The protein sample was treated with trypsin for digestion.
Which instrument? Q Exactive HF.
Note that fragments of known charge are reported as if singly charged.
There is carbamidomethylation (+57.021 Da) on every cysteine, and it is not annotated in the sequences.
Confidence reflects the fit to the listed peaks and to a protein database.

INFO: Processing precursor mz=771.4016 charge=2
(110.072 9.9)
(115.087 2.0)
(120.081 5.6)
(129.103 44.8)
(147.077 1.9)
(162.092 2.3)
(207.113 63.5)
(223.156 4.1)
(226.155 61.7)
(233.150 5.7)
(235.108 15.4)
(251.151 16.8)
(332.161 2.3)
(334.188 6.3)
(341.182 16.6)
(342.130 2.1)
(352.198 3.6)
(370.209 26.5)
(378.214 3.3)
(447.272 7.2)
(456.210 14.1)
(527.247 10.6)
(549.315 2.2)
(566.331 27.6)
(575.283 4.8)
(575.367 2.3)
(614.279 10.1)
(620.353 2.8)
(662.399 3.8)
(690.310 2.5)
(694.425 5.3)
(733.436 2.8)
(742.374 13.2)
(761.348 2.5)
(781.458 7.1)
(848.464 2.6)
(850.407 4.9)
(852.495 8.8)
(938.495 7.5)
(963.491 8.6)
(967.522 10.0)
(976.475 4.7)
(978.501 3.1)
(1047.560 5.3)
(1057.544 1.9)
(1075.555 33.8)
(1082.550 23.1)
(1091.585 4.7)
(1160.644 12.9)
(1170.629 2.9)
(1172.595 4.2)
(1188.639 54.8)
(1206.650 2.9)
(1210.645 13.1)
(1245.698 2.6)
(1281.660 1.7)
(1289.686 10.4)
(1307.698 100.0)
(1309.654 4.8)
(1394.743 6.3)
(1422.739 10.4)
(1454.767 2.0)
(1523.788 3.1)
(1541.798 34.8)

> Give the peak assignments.
233.150 -> y2 | 370.209 -> y3 | 566.331 -> y5 | 694.425 -> y6 | 781.458 -> y7 | 852.495 -> y8 | 967.522 -> y9 | 1082.550 -> y10 | 1210.645 -> y11 | 1307.698 -> y12 | 1454.767 -> y13 | 235.108 -> b2 | 332.161 -> b3 | 575.283 -> b5 | 690.310 -> b6 | 761.348 -> b7 | 976.475 -> b9 | 1172.595 -> b11 | 1309.654 -> b12 | 1422.739 -> b13 | 352.198 -> y3-H2O | 1289.686 -> y12-H2O | 207.113 -> a2 | 1281.660 -> a12 | 1394.743 -> a13 | 1541.798 -> precursor | 223.156 -> internal HL-CO | 226.155 -> internal PK | 251.151 -> internal HL | 334.188 -> internal PVH | 341.182 -> internal PKD | 447.272 -> internal PVHL | 456.210 -> internal PKDD | 527.247 -> internal PKDDA | 614.279 -> internal PKDDAS | 110.072 -> imm(H) | 120.081 -> imm(F)

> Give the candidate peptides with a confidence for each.
1. SFPKDDASKPVHLT | 0.99